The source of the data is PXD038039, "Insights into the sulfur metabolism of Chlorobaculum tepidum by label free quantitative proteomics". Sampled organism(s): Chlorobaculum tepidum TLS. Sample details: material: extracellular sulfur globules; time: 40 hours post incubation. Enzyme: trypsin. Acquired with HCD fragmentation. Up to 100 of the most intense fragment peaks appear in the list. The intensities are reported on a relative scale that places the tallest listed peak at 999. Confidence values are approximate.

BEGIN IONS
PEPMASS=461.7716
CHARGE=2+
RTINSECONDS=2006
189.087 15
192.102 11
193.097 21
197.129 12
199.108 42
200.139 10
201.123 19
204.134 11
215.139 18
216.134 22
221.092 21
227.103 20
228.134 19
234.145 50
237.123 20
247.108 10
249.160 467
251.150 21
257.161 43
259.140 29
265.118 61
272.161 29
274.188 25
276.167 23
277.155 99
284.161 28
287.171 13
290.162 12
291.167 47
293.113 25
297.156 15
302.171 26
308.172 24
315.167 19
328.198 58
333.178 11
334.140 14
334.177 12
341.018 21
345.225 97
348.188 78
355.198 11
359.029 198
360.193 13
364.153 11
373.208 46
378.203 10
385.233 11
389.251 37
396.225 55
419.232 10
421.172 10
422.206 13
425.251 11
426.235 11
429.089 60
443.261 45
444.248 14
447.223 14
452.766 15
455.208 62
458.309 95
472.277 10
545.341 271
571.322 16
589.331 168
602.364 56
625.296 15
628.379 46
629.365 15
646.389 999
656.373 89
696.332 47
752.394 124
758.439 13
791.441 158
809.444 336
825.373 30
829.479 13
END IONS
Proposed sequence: IYTSIAVR - confident, 99%
Modifications: none; Explained intensity: 57%; Protein's organism: Chlorobaculum tepidum; Measured neutral mass: 921.529 Da; Residues the ladder does not order: I1-Y2, V7-R8
Peaks accounted for: [(189.087, "int TS"), (201.123, "int SI"), (237.123, "int YT-CO"), (247.108, "int YT-H2O"), (249.160, "a2"), (257.161, "y2-NH3"), (265.118, "int YT"), (272.161, "int SIA"), (274.188, "y2"), (277.155, "b2"), (284.161, "int TSI-H2O"), (302.171, "int TSI"), (328.198, "y3-NH3"), (345.225, "y3"), (360.193, "b3-H2O"), (373.208, "int TSIA"), (378.203, "b3"), (396.225, "y7-H2O++"), (447.223, "b4-H2O"), (452.766, "parent-H2O++"), (458.309, "y4"), (545.341, "y5"), (628.379, "y6-H2O"), (629.365, "y6-NH3"), (646.389, "y6"), (791.441, "y7-H2O")]
Further peaks fit a co-eluting peptide: LGYEALTR/2 at m/z 461.75, with y2 276.167, b3 334.177, y3 389.251, y5 589.331, y6 752.394